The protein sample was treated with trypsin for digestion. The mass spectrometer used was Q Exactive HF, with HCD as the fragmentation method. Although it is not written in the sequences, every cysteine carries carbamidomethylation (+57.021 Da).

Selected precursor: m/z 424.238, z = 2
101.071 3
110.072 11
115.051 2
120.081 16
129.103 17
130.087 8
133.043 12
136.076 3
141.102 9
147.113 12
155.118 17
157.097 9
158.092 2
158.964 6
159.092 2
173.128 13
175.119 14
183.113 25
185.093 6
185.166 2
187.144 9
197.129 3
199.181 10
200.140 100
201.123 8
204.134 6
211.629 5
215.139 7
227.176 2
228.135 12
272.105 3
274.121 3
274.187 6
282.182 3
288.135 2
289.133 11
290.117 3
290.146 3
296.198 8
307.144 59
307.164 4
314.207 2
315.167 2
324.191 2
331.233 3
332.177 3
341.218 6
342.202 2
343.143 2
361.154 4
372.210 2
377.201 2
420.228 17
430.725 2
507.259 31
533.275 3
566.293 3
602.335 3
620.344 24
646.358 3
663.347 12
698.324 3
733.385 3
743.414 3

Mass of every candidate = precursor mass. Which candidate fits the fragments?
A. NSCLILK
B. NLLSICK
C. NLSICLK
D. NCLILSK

Choice B, NLLSICK.

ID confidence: firm
Matched peaks:
- 147.113: y1
- 307.144: y2
- 420.228: y3
- 507.259: y4
- 620.344: y5
- 228.135: b2
- 341.218: b3
- 129.103: y1-H2O
- 130.087: y1-NH3
- 289.133: y2-H2O
- 290.117: y2-NH3
- 602.335: y5-H2O
- 324.191: b3-NH3
- 200.140: a2
- 173.128: int LS-CO
- 183.113: int LS-H2O
- 199.181: int LL-CO
- 201.123: int LS
- 227.176: int LL
- 274.121: int IC
- 296.198: int LLS-H2O
- 314.207: int LLS
- 343.143: int SIC-H2O
- 361.154: int SIC
- 133.043: immonium C(cam)